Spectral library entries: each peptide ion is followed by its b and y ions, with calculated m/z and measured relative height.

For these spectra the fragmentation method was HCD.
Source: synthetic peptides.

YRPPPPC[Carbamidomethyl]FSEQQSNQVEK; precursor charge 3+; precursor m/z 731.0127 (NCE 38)
147.113 / 33 y1
257.642 / 76 b4^2+
276.155 / 29 y2
306.169 / 59 b5^2+
320.172 / 100 b2
354.695 / 15 b6^2+
375.224 / 27 y3
417.224 / 68 b3
434.710 / 11 b7^2+
503.282 / 12 y4
508.245 / 6 b8^2+
514.277 / 11 b4
551.761 / 5 b9^2+
611.330 / 14 b5
616.282 / 3 b10^2+
617.325 / 21 y5
704.357 / 48 y6
832.416 / 21 y7
839.380 / 3 y14^2+
868.413 / 48 b7
960.474 / 14 y8
1015.482 / 8 b8
1089.517 / 9 y9
1102.514 / 6 b9
1176.549 / 9 y10
1231.556 / 12 b10
1323.618 / 5 y11
1359.615 / 3 b11
1580.701 / 3 y13

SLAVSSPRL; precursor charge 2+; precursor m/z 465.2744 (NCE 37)
201.123 / 82 b2
272.160 / 29 b3
385.256 / 13 y3
472.288 / 15 y4
545.293 / 15 b6
559.320 / 90 y5
658.388 / 49 y6
729.425 / 100 y7

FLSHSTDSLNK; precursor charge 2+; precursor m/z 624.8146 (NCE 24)
147.113 / 9 y1
261.156 / 24 y2
348.192 / 5 b3
374.240 / 2 y3
451.222 / 28 y8^2+
461.272 / 20 y4
485.251 / 10 b4
494.740 / 100 b9^2+
551.280 / 16 y10^2+
572.283 / 5 b5
576.299 / 3 y5
673.330 / 2 b6
677.346 / 9 y6
764.378 / 29 y7
788.357 / 18 b7
875.389 / 5 b8
901.437 / 11 y8
988.469 / 47 y9
1102.516 / 11 b10

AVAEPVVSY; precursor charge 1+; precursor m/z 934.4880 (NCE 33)
171.113 / 66 b2
182.081 / 14 y1
242.150 / 86 b3
269.113 / 32 y2
368.182 / 39 y3
371.193 / 66 b4
467.250 / 3 y4
468.245 / 33 b5
564.303 / 100 y5
567.314 / 56 b6
666.382 / 11 b7
693.345 / 2 y6
753.414 / 3 b8

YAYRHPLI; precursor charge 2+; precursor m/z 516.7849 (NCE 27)
132.102 / 3 y1
235.108 / 10 b2
245.186 / 7 y2
342.239 / 36 y3
346.169 / 9 b5^2+
394.696 / 26 b6^2+
399.735 / 5 y6^2+
435.253 / 8 y7^2+
451.238 / 76 b7^2+
479.298 / 3 y4
554.272 / 17 b4
635.399 / 6 y5
691.331 / 100 b5
788.384 / 1 b6
798.462 / 26 y6
869.499 / 14 y7
901.468 / 4 b7

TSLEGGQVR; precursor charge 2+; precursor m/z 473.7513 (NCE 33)
175.119 / 11 y1
189.087 / 27 b2
274.187 / 3 y2
302.171 / 3 b3
379.711 / 3 y7^2+
402.246 / 2 y3
431.214 / 2 b4
459.267 / 11 y4
516.289 / 100 y5
645.331 / 97 y6
758.416 / 47 y7
845.448 / 10 y8

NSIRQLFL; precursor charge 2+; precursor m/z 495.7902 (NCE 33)
132.102 / 34 y1
202.082 / 12 b2
279.170 / 35 y2
300.167 / 16 b5^2+
315.166 / 3 b3
356.709 / 5 b6^2+
471.267 / 14 b4
599.326 / 59 b5
676.414 / 28 y5
712.410 / 100 b6
789.498 / 31 y6
859.478 / 40 b7
876.530 / 14 y7

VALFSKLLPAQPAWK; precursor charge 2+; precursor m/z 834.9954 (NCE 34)
147.113 / 13 y1
171.113 / 36 b2
284.197 / 43 b3
333.192 / 35 y2
404.229 / 7 y3
431.265 / 8 b4
501.282 / 100 y4
518.297 / 4 b5
576.350 / 3 y10^2+
584.858 / 2 b11^2+
619.866 / 2 y11^2+
629.341 / 4 y5
646.392 / 8 b6
693.401 / 1 y12^2+
700.378 / 4 y6
749.943 / 3 y13^2+
759.476 / 32 b7
785.461 / 4 y14^2+
797.430 / 96 y7
872.560 / 26 b8
910.515 / 31 y8
969.613 / 1 b9
1023.599 / 26 y9
1040.650 / 5 b10
1151.693 / 12 y10
1168.709 / 11 b11
1238.726 / 17 y11
1336.799 / 4 b13
1385.794 / 6 y12
1498.878 / 1 y13

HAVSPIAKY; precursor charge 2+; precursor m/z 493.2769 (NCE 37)
182.081 / 9 y1
209.103 / 100 b2
246.632 / 5 b5^2+
308.172 / 36 b3
310.176 / 45 y2
381.213 / 15 y3
395.204 / 78 b4
492.257 / 12 b5
494.297 / 1 y4
591.350 / 8 y5
605.341 / 27 b6
676.378 / 13 b7
678.382 / 3 y6
777.451 / 2 y7
848.488 / 3 y8